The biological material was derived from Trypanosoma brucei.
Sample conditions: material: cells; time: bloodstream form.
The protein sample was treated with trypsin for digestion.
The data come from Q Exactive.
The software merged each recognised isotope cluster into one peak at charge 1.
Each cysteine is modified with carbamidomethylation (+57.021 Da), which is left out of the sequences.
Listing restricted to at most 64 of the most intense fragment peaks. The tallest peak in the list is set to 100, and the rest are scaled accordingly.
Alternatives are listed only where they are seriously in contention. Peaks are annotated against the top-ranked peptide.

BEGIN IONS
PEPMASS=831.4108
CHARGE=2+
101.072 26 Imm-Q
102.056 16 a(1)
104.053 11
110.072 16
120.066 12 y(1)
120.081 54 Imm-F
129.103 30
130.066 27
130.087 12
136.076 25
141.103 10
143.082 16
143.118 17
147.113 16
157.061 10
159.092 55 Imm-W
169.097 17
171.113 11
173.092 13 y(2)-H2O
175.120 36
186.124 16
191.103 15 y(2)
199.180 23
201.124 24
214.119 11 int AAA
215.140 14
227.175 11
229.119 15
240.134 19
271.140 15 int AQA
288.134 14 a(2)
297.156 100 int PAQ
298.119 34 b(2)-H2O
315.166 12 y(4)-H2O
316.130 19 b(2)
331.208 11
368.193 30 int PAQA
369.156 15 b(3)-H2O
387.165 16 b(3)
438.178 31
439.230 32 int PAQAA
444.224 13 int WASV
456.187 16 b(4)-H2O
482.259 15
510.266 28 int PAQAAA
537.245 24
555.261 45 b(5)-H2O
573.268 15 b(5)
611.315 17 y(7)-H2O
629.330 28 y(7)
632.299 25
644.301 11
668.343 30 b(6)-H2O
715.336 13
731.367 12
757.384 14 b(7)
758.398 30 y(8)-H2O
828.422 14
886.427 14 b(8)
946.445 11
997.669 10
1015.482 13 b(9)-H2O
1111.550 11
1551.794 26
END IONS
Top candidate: EWASVLAEFPAQAAAT
Confidence: 99%
Other contenders: none found
PTMs: none; Chemical formula: C76H112N18O24; Calculated monoisotopic mass: 1660.8097 Da; Precursor mass error: -1.6 ppm; Matched intensity: 56%; Backbone bonds with an ion: 8 of 15; Precursor neutral mass: 1660.807 Da; Order taken from the database: E1-W2, S4-V5, L6-A7, P10-A14